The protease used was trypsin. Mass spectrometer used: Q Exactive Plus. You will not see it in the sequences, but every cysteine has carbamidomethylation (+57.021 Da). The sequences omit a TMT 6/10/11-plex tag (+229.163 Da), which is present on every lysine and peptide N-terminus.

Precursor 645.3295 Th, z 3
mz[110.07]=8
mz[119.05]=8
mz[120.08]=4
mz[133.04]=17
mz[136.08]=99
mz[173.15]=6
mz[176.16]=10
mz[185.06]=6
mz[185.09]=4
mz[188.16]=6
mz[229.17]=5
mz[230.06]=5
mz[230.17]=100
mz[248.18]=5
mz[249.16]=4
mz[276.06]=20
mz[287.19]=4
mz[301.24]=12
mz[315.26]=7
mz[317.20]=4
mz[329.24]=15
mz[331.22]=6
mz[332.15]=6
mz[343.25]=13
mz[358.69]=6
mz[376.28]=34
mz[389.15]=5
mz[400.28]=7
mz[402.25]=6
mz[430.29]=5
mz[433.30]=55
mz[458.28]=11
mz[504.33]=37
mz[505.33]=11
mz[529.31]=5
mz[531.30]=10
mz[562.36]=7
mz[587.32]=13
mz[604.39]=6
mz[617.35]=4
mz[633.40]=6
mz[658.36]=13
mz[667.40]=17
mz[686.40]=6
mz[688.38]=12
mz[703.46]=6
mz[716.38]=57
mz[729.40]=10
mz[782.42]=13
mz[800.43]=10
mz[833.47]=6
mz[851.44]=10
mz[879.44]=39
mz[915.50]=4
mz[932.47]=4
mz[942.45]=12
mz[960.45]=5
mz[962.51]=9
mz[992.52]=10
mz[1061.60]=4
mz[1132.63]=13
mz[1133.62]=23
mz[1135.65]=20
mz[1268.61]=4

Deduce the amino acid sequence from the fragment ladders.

Precursor at m/z 645.3295 and 3+, hence neutral mass 1932.967 Da.

y ions read from the C-terminal end; the starting point is water plus a proton (19.018):
y1 376.28: +357.26 = K(+229.16)
y2 433.30: +57.02 = G
y3 504.33: +71.03 = A
y4 667.40: +163.07 = Y
y5 782.42: +115.02 = D
y6 942.45: +160.03 = C(+57.02)
Mass difference, last y ion to MH+: 991.52 = a gap (residues unknown)

The b ions, taken from the N-terminus, build up from a proton (1.007):
b1 331.22: +330.21 = T with the terminal +229.16
b2 402.25: +71.03 = A
b3 531.30: +129.05 = E
b5 716.38: +185.08 = a gap that could be A + N, or G + Q
b6 879.44: +163.06 = Y
b7 992.52: +113.08 = L/I

Putting the steps together: TAE<185.08>YLCDYAGK. This is not a full sequence. L = Leu or Ile.

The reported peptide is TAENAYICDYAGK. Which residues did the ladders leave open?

- NA: calculated 185.080, observed 185.08
The peptide's calculated mass is 1932.966 Da.

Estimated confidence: very strong
Peaks accounted for: [(133.04, "C(cam) immonium"), (136.08, "Y immonium"), (230.17, "cleaved tag"), (276.06, "int CD"), (331.22, "b1"), (376.28, "y1"), (389.15, "int ICD"), (402.25, "b2"), (433.30, "y2"), (504.33, "y3"), (531.30, "b3"), (667.40, "y4"), (688.38, "a5"), (716.38, "b5"), (782.42, "y5"), (851.44, "a6"), (879.44, "b6"), (942.45, "y6"), (992.52, "b7")]